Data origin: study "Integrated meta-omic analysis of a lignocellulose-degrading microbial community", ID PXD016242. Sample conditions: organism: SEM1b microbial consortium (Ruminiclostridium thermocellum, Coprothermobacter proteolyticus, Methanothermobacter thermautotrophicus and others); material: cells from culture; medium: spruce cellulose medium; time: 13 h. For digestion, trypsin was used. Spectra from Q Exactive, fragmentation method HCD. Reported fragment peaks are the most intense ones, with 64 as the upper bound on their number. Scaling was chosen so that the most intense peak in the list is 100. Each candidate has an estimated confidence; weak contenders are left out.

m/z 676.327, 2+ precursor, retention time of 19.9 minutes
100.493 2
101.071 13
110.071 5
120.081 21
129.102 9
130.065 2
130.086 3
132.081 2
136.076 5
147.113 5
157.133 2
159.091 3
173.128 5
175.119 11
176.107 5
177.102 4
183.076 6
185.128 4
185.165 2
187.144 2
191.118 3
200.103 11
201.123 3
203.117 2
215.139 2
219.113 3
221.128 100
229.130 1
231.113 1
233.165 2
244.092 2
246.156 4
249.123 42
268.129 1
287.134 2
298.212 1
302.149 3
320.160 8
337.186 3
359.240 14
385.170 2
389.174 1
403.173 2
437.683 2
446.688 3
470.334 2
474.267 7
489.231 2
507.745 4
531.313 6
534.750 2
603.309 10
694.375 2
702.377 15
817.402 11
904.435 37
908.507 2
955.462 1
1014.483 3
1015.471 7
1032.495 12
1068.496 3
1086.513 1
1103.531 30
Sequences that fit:
#1 TFAQSDVEDLAR | 99%
Chemical formula: C57H90N16O22 | Explained intensity: 78% | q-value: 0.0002 | Organism: Acetivibrio thermocellus | Precursor neutral mass: 1350.639 Da
Marked peaks: 175.119 is y1 | 246.156 is y2 | 359.240 is y3 | 474.267 is y4 | 603.309 is y5 | 702.377 is y6 | 817.402 is y7 | 904.435 is y8 | 1032.495 is y9 | 1103.531 is y10 | 249.123 is b2 | 320.160 is b3 | 229.130 is y2-NH3 | 1014.483 is y9-H2O | 1015.471 is y9-NH3 | 507.745 is y9-H2O(2+) | 1086.513 is y10-NH3 | 231.113 is b2-H2O | 302.149 is b3-H2O | 221.128 is a2 | 157.133 is internal-LA-CO | 185.128 is internal-LA | 191.118 is internal-FA-CO | 200.103 is internal-AQ | 219.113 is internal-FA | 287.134 is internal-AQS | 101.071 is Q immonium | 120.081 is F immonium